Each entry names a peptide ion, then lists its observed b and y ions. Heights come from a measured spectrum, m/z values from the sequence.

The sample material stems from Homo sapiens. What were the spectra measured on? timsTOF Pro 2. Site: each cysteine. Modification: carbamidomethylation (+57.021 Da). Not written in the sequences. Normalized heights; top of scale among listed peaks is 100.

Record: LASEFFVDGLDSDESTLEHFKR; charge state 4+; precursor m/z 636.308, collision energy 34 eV
(450.2823,86) y(3)
(509.2774,82) y(8)++
(548.2715,28) b(5)
(573.7988,44) y(9)++
(587.3412,57) y(4)
(631.3122,15) y(10)++
(674.8282,100) y(11)++
(695.3399,50) b(6)
(716.3839,44) y(5)
(732.3417,94) y(12)++
(788.8837,90) y(13)++
(794.4083,51) b(7)
(817.3945,51) y(14)++
(829.4679,40) y(6)
(874.9080,82) y(15)++
(930.5156,50) y(7)
(966.4567,48) b(9)
(1017.5476,36) y(8)

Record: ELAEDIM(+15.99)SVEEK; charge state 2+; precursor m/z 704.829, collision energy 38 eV
(314.1711,64) b(3)
(405.1980,79) y(3)
(504.2664,100) y(4)
(558.2406,84) b(5)
(591.2985,56) y(5)
(671.3246,35) b(6)
(738.3339,50) y(6)
(818.3600,61) b(7)
(851.4179,53) y(7)
(966.4448,35) y(8)
(1095.4874,61) y(9)
(1133.5031,32) b(10)
(1166.5245,56) y(10)

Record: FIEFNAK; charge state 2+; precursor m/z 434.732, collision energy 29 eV
(218.1499,53) y(2)
(332.1928,100) y(3)
(390.2024,55) b(3)
(479.2613,60) y(4)
(608.3038,66) y(5)
(721.3879,56) y(6)

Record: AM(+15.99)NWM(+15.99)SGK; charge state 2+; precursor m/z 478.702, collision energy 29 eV
(291.1663,38) y(3)
(333.1227,82) b(3)
(438.2017,64) y(4)
(519.2020,88) b(4)
(624.2810,100) y(5)
(738.3239,64) y(6)
(885.3593,56) y(7)

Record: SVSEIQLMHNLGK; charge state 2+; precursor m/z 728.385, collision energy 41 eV
(274.1397,58) b(3)
(317.2183,62) y(3)
(403.1823,72) b(4)
(431.2613,69) y(4)
(516.2664,58) b(5)
(568.3202,82) y(5)
(644.3250,67) b(6)
(699.3607,85) y(6)
(757.4091,100) b(7)
(812.4447,93) y(7)
(888.4495,22) b(8)
(940.5033,65) y(8)
(1025.5084,65) b(9)
(1053.5874,81) y(9)
(1139.5514,73) b(10)
(1182.6300,39) y(10)
(1252.6354,53) b(11)
(1269.6620,17) y(11)
(1309.6569,21) b(12)

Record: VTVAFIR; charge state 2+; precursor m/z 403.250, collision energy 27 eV
(201.1234,38) b(2)
(288.2030,32) y(2)
(435.2714,49) y(3)
(506.3085,68) y(4)
(605.3770,50) y(5)
(706.4246,100) y(6)

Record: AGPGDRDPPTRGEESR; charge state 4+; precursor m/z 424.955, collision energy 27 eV
(226.1186,63) b(3)
(391.1936,39) y(3)
(417.7068,61) y(7)++
(466.2332,39) y(8)++
(514.7596,100) y(9)++
(577.2576,36) y(5)
(669.2951,45) b(7)
(733.3588,59) y(6)
(931.4592,48) y(8)

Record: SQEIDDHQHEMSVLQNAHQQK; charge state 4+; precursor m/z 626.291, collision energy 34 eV
(275.1714,50) y(2)
(345.1405,39) b(3)
(403.2299,66) y(3)
(427.2174,100) y(7)++
(458.2245,55) b(4)
(540.2889,55) y(4)
(611.3260,39) y(5)
(706.8512,74) y(12)++
(719.2886,57) b(12)++
(725.3689,93) y(6)
(775.3806,78) y(13)++
(839.4099,51) y(14)++
(853.4275,38) y(7)
(966.5115,24) y(8)
(1022.9663,46) y(17)++
(1065.5800,74) y(9)
(1079.5083,57) y(18)++
(1152.6119,30) y(10)

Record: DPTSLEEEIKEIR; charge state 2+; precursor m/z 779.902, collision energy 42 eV
(288.2030,99) y(2)
(417.2456,72) y(3)
(514.2507,10) b(5)
(545.3406,67) y(4)
(643.2933,85) b(6)
(658.4246,100) y(5)
(772.3359,55) b(7)
(901.3785,71) b(8)
(916.5098,39) y(7)
(1014.4626,38) b(9)
(1045.5524,95) y(8)
(1158.6365,69) y(9)
(1245.6685,62) y(10)
(1271.6001,68) b(11)
(1346.7162,59) y(11)
(1384.6842,29) b(12)

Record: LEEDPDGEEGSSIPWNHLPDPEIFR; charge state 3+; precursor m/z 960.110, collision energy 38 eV
(487.2035,71) b(4)
(661.3668,20) y(5)
(760.8859,100) y(12)++
(817.4279,36) y(13)++
(1196.5638,41) y(21)++
(1318.5986,34) y(23)++
(1358.5594,43) b(13)

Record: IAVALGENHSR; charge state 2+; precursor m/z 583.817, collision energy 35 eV
(284.1969,94) b(3)
(355.2340,54) b(4)
(399.2099,31) y(3)
(513.2528,40) y(4)
(699.3169,100) y(6)
(812.4009,86) y(7)
(883.4380,74) y(8)
(982.5065,47) y(9)
(1053.5436,36) y(10)